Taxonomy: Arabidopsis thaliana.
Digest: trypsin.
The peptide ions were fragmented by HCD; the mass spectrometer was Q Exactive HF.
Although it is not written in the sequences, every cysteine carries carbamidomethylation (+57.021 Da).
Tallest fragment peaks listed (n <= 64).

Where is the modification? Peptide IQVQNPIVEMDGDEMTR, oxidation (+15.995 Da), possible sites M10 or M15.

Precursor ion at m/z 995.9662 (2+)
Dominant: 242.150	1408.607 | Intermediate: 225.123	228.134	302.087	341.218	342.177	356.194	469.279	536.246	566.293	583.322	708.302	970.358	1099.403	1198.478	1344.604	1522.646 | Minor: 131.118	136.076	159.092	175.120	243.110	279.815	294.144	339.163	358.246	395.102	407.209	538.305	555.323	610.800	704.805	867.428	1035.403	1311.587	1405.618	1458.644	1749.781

The site is M10: IQVQNPIVEM[+15.9949]DGDEMTR. Supporting ion data: y3 at 407.209, y4 at 536.246 and y6 at 708.302. Fit: M10, not M15.

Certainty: high, 99%
Annotation: 175.120 [y1], 225.123 [b2-NH3], 228.134 [internal-QV], 242.150 [b2], 243.110 [internal-QN], 341.218 [b3], 342.177 [internal-VQN], 356.194 [internal-QVQ], 407.209 [y3], 469.279 [b4], 536.246 [y4], 555.323 [a5], 566.293 [b5-NH3], 583.322 [b5], 704.805 [y12^2+], 708.302 [y6], 970.358 [y8], 1035.403 [y9-CH4SO], 1099.403 [y9], 1198.478 [y10], 1344.604 [y12-CH4SO], 1408.607 [y12], 1458.644 [y13-CH4SO], 1522.646 [y13], 1749.781 [y15]